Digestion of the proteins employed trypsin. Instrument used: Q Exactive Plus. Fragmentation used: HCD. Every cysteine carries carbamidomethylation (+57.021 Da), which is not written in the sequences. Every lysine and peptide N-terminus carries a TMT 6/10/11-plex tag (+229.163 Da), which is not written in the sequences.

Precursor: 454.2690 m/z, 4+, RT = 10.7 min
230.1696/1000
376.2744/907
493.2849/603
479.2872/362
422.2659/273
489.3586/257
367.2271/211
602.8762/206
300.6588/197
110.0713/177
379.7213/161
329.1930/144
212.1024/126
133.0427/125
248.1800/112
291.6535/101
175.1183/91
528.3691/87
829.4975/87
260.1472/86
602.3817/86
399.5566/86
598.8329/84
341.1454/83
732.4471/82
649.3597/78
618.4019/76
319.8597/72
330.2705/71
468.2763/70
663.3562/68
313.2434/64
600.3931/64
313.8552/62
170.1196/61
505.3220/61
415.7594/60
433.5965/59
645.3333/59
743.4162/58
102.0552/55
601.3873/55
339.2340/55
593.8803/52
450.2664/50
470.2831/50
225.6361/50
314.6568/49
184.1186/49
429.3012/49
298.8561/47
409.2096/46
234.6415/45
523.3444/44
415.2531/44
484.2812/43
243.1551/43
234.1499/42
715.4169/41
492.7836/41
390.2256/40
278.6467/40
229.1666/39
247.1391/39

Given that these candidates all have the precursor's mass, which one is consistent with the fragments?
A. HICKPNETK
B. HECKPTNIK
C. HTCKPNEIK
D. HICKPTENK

C, i.e. HTCKPNEIK. The counts of b and y ions that match are 3 for A, 5 for B, 17 for C and 3 for D.

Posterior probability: 99%
Ion assignments:
230.1696  tag ion
376.2744  y1
493.2849  b4++
489.3586  y2
367.2271  b1
110.0713  imm(H)
329.1930  b4+++
212.1024  int. PN
133.0427  imm(C(cam))
829.4975  y5
399.5566  b6+++
598.8329  b6++
341.1454  int. PNE
732.4471  y4
618.4019  y3
468.2763  b2
663.3562  b7++
600.3931  y3-H2O
102.0552  imm(E)
339.2340  a1
593.8803  y6++
450.2664  b2-H2O
225.6361  b2-H2O++
314.6568  b3++
184.1186  b1++
234.6415  b2++
415.2531  y5++
484.2812  b4-H2O++
715.4169  y4-NH3